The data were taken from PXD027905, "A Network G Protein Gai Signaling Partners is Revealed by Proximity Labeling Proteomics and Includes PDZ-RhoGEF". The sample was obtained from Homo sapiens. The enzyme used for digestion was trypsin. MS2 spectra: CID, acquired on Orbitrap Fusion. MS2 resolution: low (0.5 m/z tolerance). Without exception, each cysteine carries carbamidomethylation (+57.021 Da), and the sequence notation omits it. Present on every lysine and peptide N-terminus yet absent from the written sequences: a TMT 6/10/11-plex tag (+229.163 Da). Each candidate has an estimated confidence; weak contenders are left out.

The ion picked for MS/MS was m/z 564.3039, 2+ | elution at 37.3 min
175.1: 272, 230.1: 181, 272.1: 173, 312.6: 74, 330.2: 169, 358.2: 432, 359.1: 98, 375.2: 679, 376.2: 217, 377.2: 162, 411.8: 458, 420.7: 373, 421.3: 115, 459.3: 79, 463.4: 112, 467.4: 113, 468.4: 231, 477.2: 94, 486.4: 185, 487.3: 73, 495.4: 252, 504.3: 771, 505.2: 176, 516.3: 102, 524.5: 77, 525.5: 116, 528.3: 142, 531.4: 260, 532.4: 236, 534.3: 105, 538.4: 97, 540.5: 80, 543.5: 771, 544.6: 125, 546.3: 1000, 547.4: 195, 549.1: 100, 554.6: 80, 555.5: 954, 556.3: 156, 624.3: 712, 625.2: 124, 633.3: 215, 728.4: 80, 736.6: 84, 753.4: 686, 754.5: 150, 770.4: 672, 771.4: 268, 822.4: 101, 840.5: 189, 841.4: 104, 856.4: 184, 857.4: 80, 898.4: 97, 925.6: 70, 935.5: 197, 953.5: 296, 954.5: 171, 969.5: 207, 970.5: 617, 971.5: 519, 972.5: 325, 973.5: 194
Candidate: QHEESLR [50%]; QHEESIR [50%]
Observed mass: 1126.593 Da
Assigned peaks (top candidate): parent-H2O++ (555.5), y4 (504.3), b3 (624.3), b4 (753.4), y3 (375.2), y6 (770.4), b1 (358.2), b5++ (420.7), b6 (953.5), y1 (175.1), y6 13C (771.4), b2 (495.4), y3 13C (376.2), y5 (633.3), b6-H2O (935.5), b5 (840.5), y4 13C (505.2), b6 13C (954.5), a1 (330.2), b4 13C (754.5), b3 13C (625.2), b5 13C (841.4), b5-H2O (822.4), b1 13C (359.1), b2-H2O or b6++ (477.2), a6 (925.6)